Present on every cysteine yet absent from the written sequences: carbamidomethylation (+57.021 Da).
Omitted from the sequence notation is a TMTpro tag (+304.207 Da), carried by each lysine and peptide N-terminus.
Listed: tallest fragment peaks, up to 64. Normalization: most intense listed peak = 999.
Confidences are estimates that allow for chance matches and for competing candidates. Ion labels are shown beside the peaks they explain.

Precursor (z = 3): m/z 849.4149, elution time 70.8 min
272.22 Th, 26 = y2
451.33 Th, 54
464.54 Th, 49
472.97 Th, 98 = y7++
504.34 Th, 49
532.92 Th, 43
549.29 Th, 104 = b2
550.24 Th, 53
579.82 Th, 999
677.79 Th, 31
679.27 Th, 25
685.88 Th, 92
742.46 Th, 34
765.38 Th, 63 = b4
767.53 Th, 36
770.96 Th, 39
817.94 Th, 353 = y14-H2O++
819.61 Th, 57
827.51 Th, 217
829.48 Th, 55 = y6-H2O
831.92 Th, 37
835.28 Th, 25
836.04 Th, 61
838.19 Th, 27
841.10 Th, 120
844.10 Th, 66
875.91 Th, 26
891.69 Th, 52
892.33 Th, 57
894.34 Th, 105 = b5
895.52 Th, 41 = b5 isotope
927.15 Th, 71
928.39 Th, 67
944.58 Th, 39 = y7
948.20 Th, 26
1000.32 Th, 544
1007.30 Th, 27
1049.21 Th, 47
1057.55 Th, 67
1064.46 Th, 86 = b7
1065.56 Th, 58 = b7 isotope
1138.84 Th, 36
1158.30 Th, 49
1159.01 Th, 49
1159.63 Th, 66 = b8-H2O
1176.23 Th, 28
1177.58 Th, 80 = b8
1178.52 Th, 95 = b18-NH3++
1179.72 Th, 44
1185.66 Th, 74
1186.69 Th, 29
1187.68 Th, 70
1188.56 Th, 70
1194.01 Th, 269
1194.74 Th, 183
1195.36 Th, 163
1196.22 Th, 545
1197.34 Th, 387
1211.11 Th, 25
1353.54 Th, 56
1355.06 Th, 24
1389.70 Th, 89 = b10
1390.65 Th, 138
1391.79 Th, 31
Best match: EDSEELGLPDVNPMCQRPR
Conf.: 99%
Lower-ranked matches: nothing close
Modified residues: only the fixed ones
Error: +0.1 ppm
Backbone bonds with an ion: 8 of 18
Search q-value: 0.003
Species: Homo sapiens
Measured neutral mass: 2545.223 Da

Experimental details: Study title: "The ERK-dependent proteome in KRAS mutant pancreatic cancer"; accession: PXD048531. This one is from Homo sapiens. Recorded for this sample: material: cultured cells; health: pancreatic ductal adenocarcinoma (KRAS mutant); extract: total peptides (global proteome); multiplexed conditions: SCH772984 1 uM vs vehicle (DMSO), 1 h and 24 h; fraction: 8. The digest was prepared with trypsin. Note that the data were acquired on Orbitrap Fusion Lumos with CID fragmentation. MS2 resolution: low (0.5 m/z tolerance).